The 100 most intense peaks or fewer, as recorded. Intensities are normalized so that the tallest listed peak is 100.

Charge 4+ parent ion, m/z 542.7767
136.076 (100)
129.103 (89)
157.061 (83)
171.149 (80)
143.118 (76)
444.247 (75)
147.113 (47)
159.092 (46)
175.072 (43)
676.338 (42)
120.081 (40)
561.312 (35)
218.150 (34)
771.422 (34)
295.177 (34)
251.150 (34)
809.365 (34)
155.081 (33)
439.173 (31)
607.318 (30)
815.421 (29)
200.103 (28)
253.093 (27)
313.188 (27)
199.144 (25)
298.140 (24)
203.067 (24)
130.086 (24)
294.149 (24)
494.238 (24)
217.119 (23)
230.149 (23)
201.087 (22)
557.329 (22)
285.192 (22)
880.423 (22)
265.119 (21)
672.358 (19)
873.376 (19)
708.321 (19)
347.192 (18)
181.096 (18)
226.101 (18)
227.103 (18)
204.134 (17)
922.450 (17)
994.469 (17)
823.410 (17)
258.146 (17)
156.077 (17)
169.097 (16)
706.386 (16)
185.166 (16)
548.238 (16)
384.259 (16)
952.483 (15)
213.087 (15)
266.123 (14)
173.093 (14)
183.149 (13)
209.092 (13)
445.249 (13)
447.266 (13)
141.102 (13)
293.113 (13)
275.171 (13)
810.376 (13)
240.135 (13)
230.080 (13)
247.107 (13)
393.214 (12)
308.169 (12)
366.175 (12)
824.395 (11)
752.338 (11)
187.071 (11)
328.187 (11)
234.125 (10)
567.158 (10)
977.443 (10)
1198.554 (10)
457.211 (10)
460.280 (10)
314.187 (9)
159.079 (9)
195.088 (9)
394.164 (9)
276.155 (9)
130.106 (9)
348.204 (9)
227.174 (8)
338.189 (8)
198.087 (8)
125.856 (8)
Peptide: VVIDLHGAPGSQNGFDNSGRK
Probability correct: 90%
Calculated mass: 2167.0770 Da | Precursor error: +0.3 ppm | Share of listed intensity explained: 23% | Backbone bonds with an ion: 8 of 20 | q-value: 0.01 | Measured neutral mass: 2167.078 Da
Peak labels:
m/z 120.081: imm F
m/z 129.103: y1-H2O
m/z 130.086: y1-NH3
m/z 130.106: y1-H2O M+1
m/z 147.113: y1
m/z 171.149: a2
m/z 199.144: b2
m/z 294.149: y8^3
m/z 447.266: y4
m/z 561.312: y5
m/z 676.338: y6
m/z 823.410: y7
m/z 880.423: y8
m/z 977.443: y9-NH3
m/z 994.469: y9

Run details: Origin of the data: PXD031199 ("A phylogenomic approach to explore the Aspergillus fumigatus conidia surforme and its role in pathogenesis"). Sample conditions: material: conidial surface peptides (trypsin shaving); medium: potato dextrose agar. The peptides come from proteins digested with trypsin. The instrument used was Q Exactive HF.